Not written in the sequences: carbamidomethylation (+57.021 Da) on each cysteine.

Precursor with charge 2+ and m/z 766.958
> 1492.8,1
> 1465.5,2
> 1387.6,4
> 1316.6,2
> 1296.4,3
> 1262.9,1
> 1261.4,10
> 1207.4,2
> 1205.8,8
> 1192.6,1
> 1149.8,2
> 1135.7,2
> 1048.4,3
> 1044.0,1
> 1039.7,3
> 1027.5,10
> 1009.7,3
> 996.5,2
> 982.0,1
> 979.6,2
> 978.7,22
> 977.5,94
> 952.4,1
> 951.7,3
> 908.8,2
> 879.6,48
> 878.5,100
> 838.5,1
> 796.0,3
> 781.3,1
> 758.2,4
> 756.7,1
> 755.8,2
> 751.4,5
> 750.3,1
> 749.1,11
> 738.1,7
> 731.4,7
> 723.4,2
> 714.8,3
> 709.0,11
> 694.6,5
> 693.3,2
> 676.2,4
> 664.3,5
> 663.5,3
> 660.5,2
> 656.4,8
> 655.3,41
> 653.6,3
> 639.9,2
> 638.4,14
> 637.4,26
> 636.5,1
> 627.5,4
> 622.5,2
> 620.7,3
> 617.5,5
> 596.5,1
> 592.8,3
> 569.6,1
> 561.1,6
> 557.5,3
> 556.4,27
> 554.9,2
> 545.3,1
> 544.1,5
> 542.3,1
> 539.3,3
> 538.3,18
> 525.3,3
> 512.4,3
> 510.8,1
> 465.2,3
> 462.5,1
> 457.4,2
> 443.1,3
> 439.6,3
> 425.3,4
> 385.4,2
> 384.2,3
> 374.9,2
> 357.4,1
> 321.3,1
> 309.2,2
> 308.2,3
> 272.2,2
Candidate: VIQ(deam)TIVPPEAVLPR (good, 90%)
PTMs: deamidation on Q3
Molecular formula: C71H121N17O20
Monoisotopic mass: 1531.8974 Da
Explained intensity: 63%
Cleavages seen: 4 of 13
Protein match: Phytase-like domain-containing protein (M408DRAFT_6128, A0A0C3BKR2)
Neutral mass: 1531.901 Da
Order not shown by the fragments: V1-T4, P7-L12, P13-R14
Marked peaks: 878.5: y8, 977.5: y9, 879.6: y8 13C, 655.3: b6, 556.4: b5, 637.4: b6-H2O, 978.7: y9 13C, 538.3: b5-H2O or y5-NH3, 656.4: b6 13C, 627.5: a6, 425.3: b4-H2O, 443.1: b4, 557.5: b5 13C, 272.2: y2

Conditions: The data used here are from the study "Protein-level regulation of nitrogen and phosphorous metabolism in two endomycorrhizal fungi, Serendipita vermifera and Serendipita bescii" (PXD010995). Sample from Serendipita vermifera MAFF 305830. The sample: method: 2D LC-MS/MS, LTQ Orbitrap. The proteins were cleaved with trypsin. Low-resolution MS/MS; allow 0.5 m/z on fragment masses.